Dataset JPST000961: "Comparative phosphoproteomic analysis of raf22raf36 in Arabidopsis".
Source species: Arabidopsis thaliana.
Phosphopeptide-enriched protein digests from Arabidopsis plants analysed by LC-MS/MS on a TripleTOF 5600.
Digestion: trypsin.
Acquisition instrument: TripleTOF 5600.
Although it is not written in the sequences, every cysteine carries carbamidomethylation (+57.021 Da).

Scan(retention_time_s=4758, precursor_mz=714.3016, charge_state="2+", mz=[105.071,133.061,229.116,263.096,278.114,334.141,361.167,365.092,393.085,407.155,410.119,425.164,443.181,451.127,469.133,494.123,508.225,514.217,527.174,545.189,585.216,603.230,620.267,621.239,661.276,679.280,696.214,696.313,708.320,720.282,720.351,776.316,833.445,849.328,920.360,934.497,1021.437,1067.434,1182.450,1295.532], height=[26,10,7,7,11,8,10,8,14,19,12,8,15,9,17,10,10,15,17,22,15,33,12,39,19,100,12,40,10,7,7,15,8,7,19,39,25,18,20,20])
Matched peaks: y1 at 133.061, y2-NH3 at 229.116, b2 at 278.114, int. AFD at 334.141, y3 at 361.167, b3 at 407.155, int. PSEEA at 514.217, y6 at 708.320, b6 at 720.282, b7 at 849.328, b8 at 920.360, y9 at 1021.437, b9 at 1067.434, b10 at 1182.450, b11 at 1295.532
Sequence: NYEPSEEAFDIN
ID confidence: almost certain, 99%
Modifications: none | Calculated mass: 1426.5889 Da | Precursor error: -0.1 ppm | Share of listed intensity explained: 29% | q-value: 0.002 | Source protein: Coatomer subunit gamma (At4g34450, Q0WW26) | Protein positions: 573-584 | Peptide ends: one end was not made by the enzyme | Order taken from the database: N1-Y2, P4-E6